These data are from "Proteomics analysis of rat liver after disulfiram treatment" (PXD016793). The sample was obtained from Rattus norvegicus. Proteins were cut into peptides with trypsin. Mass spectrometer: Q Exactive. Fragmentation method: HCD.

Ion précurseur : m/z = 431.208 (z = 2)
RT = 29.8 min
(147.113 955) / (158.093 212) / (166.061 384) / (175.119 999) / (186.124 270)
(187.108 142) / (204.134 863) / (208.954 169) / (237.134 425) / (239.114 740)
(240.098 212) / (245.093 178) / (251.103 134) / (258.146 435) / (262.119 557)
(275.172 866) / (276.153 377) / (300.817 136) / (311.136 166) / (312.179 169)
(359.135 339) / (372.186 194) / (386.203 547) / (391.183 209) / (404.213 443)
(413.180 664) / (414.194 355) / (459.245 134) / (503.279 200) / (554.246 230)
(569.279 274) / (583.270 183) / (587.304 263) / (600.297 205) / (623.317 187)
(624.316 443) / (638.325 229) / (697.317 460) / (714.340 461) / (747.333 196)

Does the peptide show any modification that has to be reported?
Yes. On the peptide: ammonia loss on N3.

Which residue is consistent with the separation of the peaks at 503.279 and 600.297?
Observed 97.018, residue mass 97.016, matched to asparagine (N) with ammonia loss.

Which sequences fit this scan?
FNN(-nh3)VEAGK
Chance of being right: 90%

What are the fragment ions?
147.113 [y1]; 275.172 [y3]; 204.134 [y2]; 262.119 [b2]; 386.203 [y4-18]; 714.340 [y7]; 697.317 [y7-17]; 404.213 [y4]; 258.146 [y3-17]; 359.135 [b3]; 186.124 [y2-18]; 600.297 [y6]; 503.279 [y5]; 583.270 [y6-17]; 245.093 [b2-17]; 311.136 [internal NN(-nh3)V]; 187.108 [y2-17]

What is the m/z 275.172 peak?
Ion y3 is the peak at m/z 275.172: the last 3 residues (AGK), charge 1+.